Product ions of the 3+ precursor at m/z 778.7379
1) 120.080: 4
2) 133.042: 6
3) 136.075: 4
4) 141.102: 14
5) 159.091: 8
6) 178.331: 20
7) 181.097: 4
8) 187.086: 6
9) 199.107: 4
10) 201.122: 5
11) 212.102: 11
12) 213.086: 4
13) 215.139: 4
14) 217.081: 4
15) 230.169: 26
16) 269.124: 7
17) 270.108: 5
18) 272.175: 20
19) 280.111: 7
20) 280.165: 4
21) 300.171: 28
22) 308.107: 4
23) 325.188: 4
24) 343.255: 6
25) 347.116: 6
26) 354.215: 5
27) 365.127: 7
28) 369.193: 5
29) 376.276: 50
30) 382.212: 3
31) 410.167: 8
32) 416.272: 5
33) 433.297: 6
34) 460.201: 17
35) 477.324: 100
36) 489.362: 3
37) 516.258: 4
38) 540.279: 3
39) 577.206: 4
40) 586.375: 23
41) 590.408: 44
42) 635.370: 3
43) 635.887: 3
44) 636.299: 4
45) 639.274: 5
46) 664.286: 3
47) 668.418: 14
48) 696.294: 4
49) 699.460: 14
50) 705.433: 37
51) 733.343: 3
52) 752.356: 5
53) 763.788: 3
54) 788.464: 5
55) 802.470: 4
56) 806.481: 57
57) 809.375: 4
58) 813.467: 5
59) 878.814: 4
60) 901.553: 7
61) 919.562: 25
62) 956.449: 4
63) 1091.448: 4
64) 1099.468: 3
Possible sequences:
1. IWC[Carbamidomethyl]FGPDGTGPNILTDITK[TMT6plex] (prob. 99%)
Molecular formula: C103[13C]4H165N24[15N]O31S | Precursor error: -0.4 ppm | Share of listed intensity explained: 70% | Cleavages seen: 9 of 18 | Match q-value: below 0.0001 | Protein match: Elongation factor 2 (EEF2, P13639) | Residues: 649-667 | Measured neutral mass: 2333.192 Da | Residues the ladder does not order: I1-W2, F4-G5, P6-I13
Identified fragments: 120.08 [Imm-F], 133.04 [Imm-C(cam)], 159.09 [Imm-W], 212.10 [int. PN], 213.09 [int. PD], 215.14 [int. LT], 217.08 [int. TD], 230.17 [whole tag], 269.12 [int. GPN], 270.11 [int. GPD], 272.18 [a2], 280.11 [int. C[Carbamidomethyl]F-CO], 300.17 [b2], 308.11 [int. C[Carbamidomethyl]F], 325.19 [int. PNI], 347.12 [int. WC[Carbamidomethyl]], 365.13 [int. C[Carbamidomethyl]FG], 376.28 [y1], 460.20 [b3], 477.32 [y2], 590.41 [y3], 636.30 [a5], 664.29 [b5], 705.43 [y4], 788.46 [y5-H2O], 806.48 [y5], 901.55 [y6-H2O], 919.56 [y6]

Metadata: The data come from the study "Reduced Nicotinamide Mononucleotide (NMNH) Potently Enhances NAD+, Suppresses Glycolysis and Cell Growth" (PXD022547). The sample was taken from Homo sapiens. Recorded for this sample: material: cultured cells. The sample was digested using trypsin. Tandem mass spectra were obtained on Orbitrap Fusion Lumos by means of HCD fragmentation.